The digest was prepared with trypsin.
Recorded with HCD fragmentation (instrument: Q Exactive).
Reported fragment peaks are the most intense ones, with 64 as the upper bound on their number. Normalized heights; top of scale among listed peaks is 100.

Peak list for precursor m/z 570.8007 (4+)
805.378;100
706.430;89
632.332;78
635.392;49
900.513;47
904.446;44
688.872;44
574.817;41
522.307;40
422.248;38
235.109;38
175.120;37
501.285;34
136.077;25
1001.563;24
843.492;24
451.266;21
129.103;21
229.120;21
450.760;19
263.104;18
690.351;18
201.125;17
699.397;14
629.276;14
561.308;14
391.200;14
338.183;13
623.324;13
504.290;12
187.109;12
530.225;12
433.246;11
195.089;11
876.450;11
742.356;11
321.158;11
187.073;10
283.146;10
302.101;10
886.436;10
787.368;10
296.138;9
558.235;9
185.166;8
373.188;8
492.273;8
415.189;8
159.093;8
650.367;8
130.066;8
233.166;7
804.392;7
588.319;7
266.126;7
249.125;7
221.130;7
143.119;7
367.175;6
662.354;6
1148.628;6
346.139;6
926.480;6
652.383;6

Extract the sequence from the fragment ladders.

The neutral mass is 2279.174 Da for the 4+ precursor at m/z 570.8007.

The y ladder begins at 19.018 (water plus a proton) and is read from the C-terminus:
y1 175.120: +156.102 = R
y2 338.183: +163.063 = Y
y3 451.266: +113.083 = L/I
y4 522.307: +71.041 = A
y5 635.392: +113.085 = L/I
y6 706.430: +71.038 = A
y7 843.492: +137.062 = H
y8 900.513: +57.021 = G
y9 1001.563: +101.050 = T
y10 1148.628: +147.065 = F
How far from the last y ion to MH+? 1131.55 = a gap of unknown composition

b series, N-terminal residue first, counted from a proton (1.007):
b? 391.200: +390.193 = a gap of unknown composition
b? 504.290: +113.090 = L/I
b? 561.308: +57.018 = G
b? 690.351: +129.043 = maybe E
b? 805.378: +115.027 = D
b? 904.446: +99.068 = V

Given the precursor mass, the b ion at 904.446 and the y ion at 1148.628 break bonds that are 228.11 apart: a mass that would fit D + L/I, or E + V

Together the steps give <390.193>LG<129.043>DV<228.11>FTGHALALYR, with each open stretch written as its mass. Leu and Ile weigh the same, so both are written L.

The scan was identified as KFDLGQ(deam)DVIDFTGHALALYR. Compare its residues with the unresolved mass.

Gap 390.193 -> KFD (390.190)
Gap 129.043 -> Q(deam) (129.043)
Gap 228.11 -> ID (228.111)
Calculated mass 2279.159 Da; observed 2279.174 Da.

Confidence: 0.99
Ions assigned: 805.38 b7, 706.43 y6, 632.33 y11^2, 635.39 y5, 900.51 y8, 904.45 b8, 688.87 y12^2, 574.82 y10^2, 522.31 y4, 422.25 y7^2, 235.11 int FD-CO, 175.12 y1, 501.29 y9^2, 136.08 immonium Y, 1001.56 y9, 843.49 y7, 451.27 y3, 229.12 int DL, 450.76 y8^2, 263.10 int FD, 690.35 b6, 201.13 int DL-CO, 561.31 b5, 391.20 b3, 338.18 y2, 623.32 y11-H2O^2, 504.29 b4, 195.09 int GH, 876.45 a8, 321.16 y2-NH3, 187.07 int GQ(deam), 302.10 int GQ(deam)D, 886.44 b8-H2O, 787.37 b7-H2O, 296.14 int TGH, 373.19 b3-H2O, 492.27 y9-H2O^2, 266.13 int GHA, 249.13 int FT, 221.13 int FT-CO, 367.18 int TGHA, 662.35 a6, 1148.63 y10